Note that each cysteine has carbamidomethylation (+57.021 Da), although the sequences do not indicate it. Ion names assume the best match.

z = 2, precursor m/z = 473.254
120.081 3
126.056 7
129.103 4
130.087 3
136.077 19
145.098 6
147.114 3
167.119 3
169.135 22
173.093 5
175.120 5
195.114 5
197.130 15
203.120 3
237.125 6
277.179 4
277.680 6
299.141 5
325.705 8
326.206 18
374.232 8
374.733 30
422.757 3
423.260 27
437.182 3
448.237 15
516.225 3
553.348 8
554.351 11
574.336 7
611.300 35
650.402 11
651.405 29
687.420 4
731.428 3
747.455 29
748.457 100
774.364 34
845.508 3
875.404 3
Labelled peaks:
175.12 → y1
574.34 → y5
687.42 → y6
Suggested sequence: EELGTQLR
Reliability: 0.90
Calculated mass: 944.4927 Da
Explained intensity: 3%
Bonds covered: 3 of 7
Source protein: Divergent protein kinase domain 1B (DIPK1B, Q5VUD6)
Residues: 387-394
Taxon: Homo sapiens
Precursor neutral mass: 944.493 Da
Stretches of unproven order: G4-L7

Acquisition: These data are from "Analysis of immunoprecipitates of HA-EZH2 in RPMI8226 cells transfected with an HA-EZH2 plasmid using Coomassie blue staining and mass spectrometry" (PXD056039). Sampled organism(s): Homo sapiens. The sample: strain: RPMI8226; material: myeloma cell line immunoprecipitate; genotype: transfected with HA-EZH2 plasmid; treatment: anti-HA immunoprecipitation (bait HA-EZH2); extract: anti-HA immunoprecipitate, SDS-PAGE gel band, trypsin digest. The proteins were cleaved with trypsin. Instrument = LTQ Orbitrap; fragmentation = HCD.